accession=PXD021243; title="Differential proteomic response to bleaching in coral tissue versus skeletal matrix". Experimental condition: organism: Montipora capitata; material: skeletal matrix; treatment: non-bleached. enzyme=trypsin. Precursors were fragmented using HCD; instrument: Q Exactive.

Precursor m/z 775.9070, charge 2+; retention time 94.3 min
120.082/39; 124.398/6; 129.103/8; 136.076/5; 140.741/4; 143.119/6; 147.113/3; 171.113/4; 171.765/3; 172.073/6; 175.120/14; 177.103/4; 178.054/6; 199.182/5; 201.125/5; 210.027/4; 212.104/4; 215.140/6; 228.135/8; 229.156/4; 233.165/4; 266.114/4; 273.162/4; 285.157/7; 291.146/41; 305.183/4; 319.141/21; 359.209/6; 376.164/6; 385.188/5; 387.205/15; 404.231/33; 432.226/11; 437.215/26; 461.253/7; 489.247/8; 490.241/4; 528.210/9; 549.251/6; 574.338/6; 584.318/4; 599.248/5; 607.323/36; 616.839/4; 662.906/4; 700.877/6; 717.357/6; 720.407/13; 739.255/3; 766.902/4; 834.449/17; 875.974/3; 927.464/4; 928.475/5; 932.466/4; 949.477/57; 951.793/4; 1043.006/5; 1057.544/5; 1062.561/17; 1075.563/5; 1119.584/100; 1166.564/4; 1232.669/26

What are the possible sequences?
- GGGFLGLDNIGIFDR | 99%

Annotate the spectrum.
| m/z | ion |
|---|---|
| 120.082 | immonium F |
| 143.119 | internal LG-CO |
| 171.113 | internal LG |
| 172.073 | b3 |
| 175.120 | y1 |
| 228.135 | internal NI |
| 285.157 | internal NIG |
| 291.146 | a4 |
| 319.141 | b4 |
| 404.231 | a5 |
| 432.226 | b5 |
| 437.215 | y3 |
| 461.253 | a6 |
| 489.247 | b6 |
| 584.318 | b7-H2O |
| 607.323 | y5 |
| 616.839 | y11(2+) |
| 717.357 | b8 |
| 720.407 | y6 |
| 766.902 | p-H2O(2+) |
| 834.449 | y7 |
| 927.464 | b10-NH3 |
| 928.475 | b10-NH3 M+1 |
| 949.477 | y8 |
| 1062.561 | y9 |
| 1119.584 | y10 |
| 1232.669 | y11 |